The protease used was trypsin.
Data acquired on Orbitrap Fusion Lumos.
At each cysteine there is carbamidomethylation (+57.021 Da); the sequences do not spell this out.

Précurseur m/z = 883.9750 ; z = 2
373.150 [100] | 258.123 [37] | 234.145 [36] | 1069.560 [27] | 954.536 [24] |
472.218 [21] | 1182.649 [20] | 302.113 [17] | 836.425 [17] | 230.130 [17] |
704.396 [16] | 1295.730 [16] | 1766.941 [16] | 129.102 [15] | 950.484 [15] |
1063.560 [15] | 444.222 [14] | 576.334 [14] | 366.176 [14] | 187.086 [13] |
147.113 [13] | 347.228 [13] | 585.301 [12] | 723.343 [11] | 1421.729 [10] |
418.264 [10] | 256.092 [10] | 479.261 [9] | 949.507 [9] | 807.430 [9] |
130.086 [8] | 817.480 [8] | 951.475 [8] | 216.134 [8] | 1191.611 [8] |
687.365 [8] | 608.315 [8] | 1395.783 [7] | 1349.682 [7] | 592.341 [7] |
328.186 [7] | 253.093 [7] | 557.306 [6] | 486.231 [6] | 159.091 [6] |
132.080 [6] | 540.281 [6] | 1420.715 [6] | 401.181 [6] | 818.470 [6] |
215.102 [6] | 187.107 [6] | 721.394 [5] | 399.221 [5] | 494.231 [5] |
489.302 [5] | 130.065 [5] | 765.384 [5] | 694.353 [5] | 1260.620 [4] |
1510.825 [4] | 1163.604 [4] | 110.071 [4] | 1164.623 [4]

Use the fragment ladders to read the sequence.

The precursor is at m/z 883.9750, its charge is 2+, and its neutral mass is 1765.935 Da.

The y-ion series, read from the C-terminus, with a start of 19.018 (water plus a proton):
y1 147.113: +128.095 = K
y2 234.145: +87.032 = S
y3 347.228: +113.083 = L/I
y4 418.264: +71.036 = A
y5 489.302: +71.038 = A
y6 576.334: +87.032 = S
y7 704.396: +128.062 = Q
y8 817.480: +113.084 = L/I
y9 954.536: +137.056 = H
y10 1069.560: +115.024 = D
y11 1182.649: +113.089 = L/I
y12 1295.730: +113.081 = L/I
Between the last y ion and the whole peptide (MH+): 471.21 = unidentified residues

Here is the b series, read from the N-terminus and starting from a proton (1.007):
b2 258.123: +257.116 = perhaps A + W, or E + Q (order unknown)
b3 373.150: +115.027 = D
b4 472.218: +99.068 = V
b5 585.301: +113.083 = L/I
b(n) 1063.560: +478.259 = unidentified residues
b(n) 1191.611: +128.051 = Q
b(n) 1349.682: +158.071 = perhaps A + S, or G + T (order unknown)
b(n) 1420.715: +71.033 = A
From the final b ion to the full peptide (MH+, water subtracted): 328.22 = unidentified residues

From these steps alone: <257.116>DVLLDHLQSAALSK. Leu and Ile weigh the same, so both are written L.

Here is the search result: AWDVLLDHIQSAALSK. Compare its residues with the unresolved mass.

AW accounts for the 257.116 gap (calc. 257.116).
Peptide mass: 1765.936 Da (calculated).

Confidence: 0.99
Ions assigned: y1 at 147.113, y2 at 234.145, y3 at 347.228, y4 at 418.264, y5 at 489.302, y6 at 576.334, y7 at 704.396, y8 at 817.480, y9 at 954.536, y10 at 1069.560, y11 at 1182.649, y12 at 1295.730, b2 at 258.123, b3 at 373.150, b4 at 472.218, b5 at 585.301, b9 at 1063.560, b10 at 1191.611, b12 at 1349.682, b13 at 1420.715, y1-H2O at 129.102, y1-NH3 at 130.086, y2-H2O at 216.134, y7-NH3 at 687.365, a2 at 230.130, a4 at 444.222, a5 at 557.306, parent at 1766.941, internal DV-CO at 187.107, internal DV at 215.102, internal DH at 253.093, internal WD at 302.113, internal DVL at 328.186, internal LDH at 366.176, internal WDV at 401.181, internal LLDH at 479.261, internal DHIQ at 494.231, imm. H at 110.071, imm. W at 159.091, b13 M+1 at 1421.729